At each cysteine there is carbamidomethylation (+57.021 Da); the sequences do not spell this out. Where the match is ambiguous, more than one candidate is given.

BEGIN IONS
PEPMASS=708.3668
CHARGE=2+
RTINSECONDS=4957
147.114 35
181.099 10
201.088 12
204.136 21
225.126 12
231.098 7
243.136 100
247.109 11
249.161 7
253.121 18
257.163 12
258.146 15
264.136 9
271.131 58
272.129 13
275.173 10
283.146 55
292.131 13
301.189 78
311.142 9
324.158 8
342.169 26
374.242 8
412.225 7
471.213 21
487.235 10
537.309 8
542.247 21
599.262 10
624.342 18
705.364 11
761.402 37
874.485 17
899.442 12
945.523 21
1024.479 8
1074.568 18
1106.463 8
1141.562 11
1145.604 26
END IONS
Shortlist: {"(+42.01)-DLAEAIHSYVQK": "favoured"}
Neutral mass: 1414.719 Da
Assignments: [(147.114, "y1"), (201.088, "int(AE)"), (243.136, "a2"), (253.121, "b2-H2O"), (257.163, "y2-H2O"), (258.146, "y2-NH3"), (271.131, "b2"), (275.173, "y2"), (324.158, "b3-H2O"), (342.169, "b3"), (374.242, "y3"), (471.213, "b4"), (487.235, "int(HSYV)"), (537.309, "y4"), (542.247, "b5"), (624.342, "y5"), (761.402, "y6"), (874.485, "y7"), (945.523, "y8"), (1024.479, "b9-H2O"), (1074.568, "y9"), (1141.562, "b10"), (1145.604, "y10")]

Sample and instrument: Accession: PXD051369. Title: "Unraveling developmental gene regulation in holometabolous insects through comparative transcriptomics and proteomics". The sample was taken from Bombyx mori. Sample conditions: material: whole animal; time: egg, freshly laid (white); stage: egg. The peptides result from digestion with trypsin. Acquired on Orbitrap Exploris 480 with HCD.